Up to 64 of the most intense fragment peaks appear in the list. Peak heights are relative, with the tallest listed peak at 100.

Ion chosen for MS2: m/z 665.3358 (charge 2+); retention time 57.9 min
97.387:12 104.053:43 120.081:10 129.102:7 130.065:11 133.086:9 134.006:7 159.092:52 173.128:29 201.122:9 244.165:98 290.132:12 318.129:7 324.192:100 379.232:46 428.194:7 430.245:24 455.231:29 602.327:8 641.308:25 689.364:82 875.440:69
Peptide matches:
- [Gln->pyro-Glu]-QVLMWSATWPK, probability 0.99
PTMs: cyclisation to pyroglutamate on the N-terminus | Calculated mass: 1328.6587 Da | Error: -1.3 ppm | Bonds covered: 6 of 10 | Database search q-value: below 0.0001 | Order not shown by the fragments: Q1-L3, A7-T8, P10-K11
Interpreted peaks: 104.05 (Imm-M) | 129.10 (y1-H2O) | 159.09 (Imm-W) | 244.17 (y2) | 290.13 (MW-CO internal) | 318.13 (MW internal) | 324.19 (b3) | 430.25 (y3) | 455.23 (b4) | 602.33 (y5) | 641.31 (b5) | 689.36 (y6) | 875.44 (y7)

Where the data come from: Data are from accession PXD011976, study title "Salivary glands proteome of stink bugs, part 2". The sample was sourced from Nezara viridula. Experimental condition: material: salivary glands; sex and stage: mature female; extract: soluble protein extract, trypsin digest. Proteolysis was carried out with trypsin. Data were collected on Q Exactive Plus.